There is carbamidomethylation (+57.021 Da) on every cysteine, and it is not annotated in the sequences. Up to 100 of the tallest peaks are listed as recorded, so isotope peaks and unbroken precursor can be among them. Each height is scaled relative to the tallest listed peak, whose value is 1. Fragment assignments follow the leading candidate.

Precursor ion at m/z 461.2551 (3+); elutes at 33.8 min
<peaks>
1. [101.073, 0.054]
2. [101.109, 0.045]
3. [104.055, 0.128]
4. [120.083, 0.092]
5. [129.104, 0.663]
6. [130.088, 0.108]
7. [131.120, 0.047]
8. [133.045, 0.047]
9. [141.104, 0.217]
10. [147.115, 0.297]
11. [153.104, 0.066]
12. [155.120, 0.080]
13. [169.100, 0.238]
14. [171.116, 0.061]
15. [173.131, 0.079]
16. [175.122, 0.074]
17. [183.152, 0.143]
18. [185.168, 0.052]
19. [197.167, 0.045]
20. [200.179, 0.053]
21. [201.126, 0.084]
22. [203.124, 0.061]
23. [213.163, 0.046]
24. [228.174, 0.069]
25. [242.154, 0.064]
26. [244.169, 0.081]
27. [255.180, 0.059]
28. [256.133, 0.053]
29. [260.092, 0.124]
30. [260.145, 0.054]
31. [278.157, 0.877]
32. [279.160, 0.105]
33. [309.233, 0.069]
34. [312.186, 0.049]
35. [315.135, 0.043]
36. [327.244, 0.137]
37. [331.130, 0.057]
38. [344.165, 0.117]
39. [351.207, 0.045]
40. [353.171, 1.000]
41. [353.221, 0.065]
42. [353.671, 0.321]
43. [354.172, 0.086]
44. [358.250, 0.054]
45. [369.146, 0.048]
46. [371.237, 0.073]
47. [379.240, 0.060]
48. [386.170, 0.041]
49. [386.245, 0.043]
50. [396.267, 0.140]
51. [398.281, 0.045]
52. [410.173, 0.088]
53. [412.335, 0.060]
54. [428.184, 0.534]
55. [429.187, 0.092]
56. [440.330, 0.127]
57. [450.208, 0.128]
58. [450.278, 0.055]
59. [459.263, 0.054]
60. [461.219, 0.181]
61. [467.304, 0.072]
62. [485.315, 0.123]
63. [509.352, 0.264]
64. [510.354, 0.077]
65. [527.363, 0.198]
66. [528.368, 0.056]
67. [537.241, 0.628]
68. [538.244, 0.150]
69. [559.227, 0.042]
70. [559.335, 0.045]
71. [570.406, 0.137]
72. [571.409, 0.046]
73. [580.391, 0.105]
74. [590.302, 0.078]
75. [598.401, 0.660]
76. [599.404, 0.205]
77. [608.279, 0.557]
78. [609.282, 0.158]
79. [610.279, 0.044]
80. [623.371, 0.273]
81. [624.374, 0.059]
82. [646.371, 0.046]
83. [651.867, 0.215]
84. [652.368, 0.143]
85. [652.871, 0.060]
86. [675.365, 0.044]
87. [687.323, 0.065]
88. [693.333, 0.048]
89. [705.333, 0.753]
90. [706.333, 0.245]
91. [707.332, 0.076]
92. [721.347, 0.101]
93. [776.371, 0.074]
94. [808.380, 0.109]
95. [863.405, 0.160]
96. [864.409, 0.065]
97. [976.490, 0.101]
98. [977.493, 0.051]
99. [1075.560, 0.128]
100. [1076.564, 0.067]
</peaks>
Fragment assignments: 104.055 M immonium | 175.122 y1 | 242.154 b2 | 312.186 y5++ | 623.371 y5 | 624.374 y5 M+1
Potential peptides:
1. IQEQLM(+15.99)PTIHR - 65%
2. other - 35%
Observed mass: 1380.743 Da

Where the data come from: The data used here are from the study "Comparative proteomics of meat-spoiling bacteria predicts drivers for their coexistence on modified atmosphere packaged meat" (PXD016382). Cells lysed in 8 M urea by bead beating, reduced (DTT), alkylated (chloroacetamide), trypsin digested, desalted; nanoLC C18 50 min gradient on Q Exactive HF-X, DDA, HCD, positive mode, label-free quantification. Enzymatic digestion was performed using trypsin. How were the spectra acquired? On Q Exactive HF-X, using HCD.